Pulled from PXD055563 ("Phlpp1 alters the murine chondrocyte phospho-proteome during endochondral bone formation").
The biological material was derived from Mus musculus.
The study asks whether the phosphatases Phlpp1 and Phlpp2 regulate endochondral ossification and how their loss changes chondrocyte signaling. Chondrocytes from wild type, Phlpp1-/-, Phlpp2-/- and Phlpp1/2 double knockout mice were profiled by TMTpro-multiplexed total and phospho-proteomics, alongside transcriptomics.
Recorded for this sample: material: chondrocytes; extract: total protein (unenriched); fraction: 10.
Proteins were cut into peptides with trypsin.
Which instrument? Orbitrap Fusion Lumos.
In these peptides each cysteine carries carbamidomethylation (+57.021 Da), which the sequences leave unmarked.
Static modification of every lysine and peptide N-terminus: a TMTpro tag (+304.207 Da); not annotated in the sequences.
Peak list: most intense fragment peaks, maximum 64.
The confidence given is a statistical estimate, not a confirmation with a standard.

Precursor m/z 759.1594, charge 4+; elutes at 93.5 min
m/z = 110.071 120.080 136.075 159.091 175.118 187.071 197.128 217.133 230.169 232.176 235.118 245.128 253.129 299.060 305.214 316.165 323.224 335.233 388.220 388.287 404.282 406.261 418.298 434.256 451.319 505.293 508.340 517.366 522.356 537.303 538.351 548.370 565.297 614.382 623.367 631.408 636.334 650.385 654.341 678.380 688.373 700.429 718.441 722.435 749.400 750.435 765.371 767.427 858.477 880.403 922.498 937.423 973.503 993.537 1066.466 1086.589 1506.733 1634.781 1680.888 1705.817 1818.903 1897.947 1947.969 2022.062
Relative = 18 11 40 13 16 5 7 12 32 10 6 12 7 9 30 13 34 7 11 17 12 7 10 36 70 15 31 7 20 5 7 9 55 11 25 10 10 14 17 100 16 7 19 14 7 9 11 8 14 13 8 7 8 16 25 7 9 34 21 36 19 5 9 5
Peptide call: EAMEDGEIDGNKVTLDWAK - very strong
Matched intensity: 24%
Backbone bonds with an ion: 10 of 18
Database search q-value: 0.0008
Measured neutral mass: 3032.608 Da
Fragment ions: 451.319 y1, 434.256 b1, 305.214 intact tag, 1066.466 b7, 522.356 y2, 505.293 b2, 880.403 b5, 159.091 immonium W, 765.371 b4, 636.334 b3, 937.423 b6, 406.261 a1, 1897.947 b12